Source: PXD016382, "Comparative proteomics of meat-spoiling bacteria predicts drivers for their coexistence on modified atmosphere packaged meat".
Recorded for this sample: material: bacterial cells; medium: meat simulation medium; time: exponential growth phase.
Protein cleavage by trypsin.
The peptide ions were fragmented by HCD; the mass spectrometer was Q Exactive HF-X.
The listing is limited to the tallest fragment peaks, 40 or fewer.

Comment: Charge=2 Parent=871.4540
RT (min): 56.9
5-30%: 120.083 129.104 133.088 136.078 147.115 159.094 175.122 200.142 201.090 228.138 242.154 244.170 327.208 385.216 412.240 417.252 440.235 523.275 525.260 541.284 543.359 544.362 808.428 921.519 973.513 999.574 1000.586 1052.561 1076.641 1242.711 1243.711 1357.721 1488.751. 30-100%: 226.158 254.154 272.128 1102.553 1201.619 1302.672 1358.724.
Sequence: [Delta:H(2)C(2)]-NLWTVEQEEAVIER
Chance of being right: 0.80
Other candidates: other 0.20
Matched peaks: 159.094 imm(W), 175.122 y1, 201.090 int(EA), 226.158 a2, 254.154 b2, 412.240 a3, 417.252 y3, 440.235 b3, 523.275 b4-H2O, 541.284 b4, 973.513 y8, 1102.553 y9, 1201.619 y10, 1302.672 y11, 1488.751 y12